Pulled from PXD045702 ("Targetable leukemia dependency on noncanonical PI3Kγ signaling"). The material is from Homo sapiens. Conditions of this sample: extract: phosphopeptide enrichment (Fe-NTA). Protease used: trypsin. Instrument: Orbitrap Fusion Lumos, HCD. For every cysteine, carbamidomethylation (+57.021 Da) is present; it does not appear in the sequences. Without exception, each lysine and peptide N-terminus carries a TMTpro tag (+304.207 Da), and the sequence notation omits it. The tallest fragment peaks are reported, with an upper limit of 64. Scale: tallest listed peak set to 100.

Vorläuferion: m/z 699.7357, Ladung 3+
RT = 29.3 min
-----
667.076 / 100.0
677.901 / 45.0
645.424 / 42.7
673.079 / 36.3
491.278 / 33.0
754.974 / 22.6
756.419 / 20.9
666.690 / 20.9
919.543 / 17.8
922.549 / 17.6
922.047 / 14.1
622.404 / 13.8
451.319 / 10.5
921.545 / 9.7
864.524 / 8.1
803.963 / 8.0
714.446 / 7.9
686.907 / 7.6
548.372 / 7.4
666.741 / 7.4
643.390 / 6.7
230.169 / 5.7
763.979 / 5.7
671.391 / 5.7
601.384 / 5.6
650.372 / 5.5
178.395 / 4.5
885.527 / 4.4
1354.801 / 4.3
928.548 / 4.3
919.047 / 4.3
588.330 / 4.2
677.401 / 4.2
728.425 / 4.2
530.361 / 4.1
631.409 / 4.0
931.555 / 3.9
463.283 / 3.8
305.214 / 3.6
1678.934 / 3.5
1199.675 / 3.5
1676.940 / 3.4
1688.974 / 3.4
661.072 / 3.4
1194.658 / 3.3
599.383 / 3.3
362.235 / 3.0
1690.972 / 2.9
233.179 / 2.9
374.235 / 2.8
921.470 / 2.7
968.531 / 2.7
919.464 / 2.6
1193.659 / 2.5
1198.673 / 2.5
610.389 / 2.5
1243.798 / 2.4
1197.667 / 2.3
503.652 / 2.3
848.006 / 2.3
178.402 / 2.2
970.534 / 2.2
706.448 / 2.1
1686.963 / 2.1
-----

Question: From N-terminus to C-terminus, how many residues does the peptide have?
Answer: 11 amino acid residues.

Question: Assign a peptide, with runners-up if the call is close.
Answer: GEPPAPKS[Phospho]PPK - 99%

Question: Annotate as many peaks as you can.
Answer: 305.214 (tag ion), 362.235 (b1), 451.319 (y1), 463.283 (a2), 491.278 (b2), 530.361 (y2-H2O), 548.372 (y2), 588.330 (b3), 622.404 (y6-H3PO4²⁺), 643.390 (b7²⁺), 645.424 (y3), 667.076 (p-H3PO4³⁺), 671.391 (y6²⁺), 677.901 (b8-H3PO4²⁺), 706.448 (y8-H3PO4²⁺), 714.446 (y4-H3PO4), 728.425 (a5), 754.974 (y9-H3PO4²⁺), 756.419 (b5), 803.963 (y9²⁺), 1243.798 (y6-H3PO4), 1354.801 (b8-H3PO4)

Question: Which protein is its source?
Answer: Formin-like protein 1 (FMNL1, O95466), residues 1024 to 1034.

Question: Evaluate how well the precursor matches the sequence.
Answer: m/z calculated: 699.7357. Resulting error: 0.0 ppm.

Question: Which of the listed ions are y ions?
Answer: y1, y2, y3, y6 and y9.

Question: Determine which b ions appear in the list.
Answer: b1, b2, b3, b5 and b7.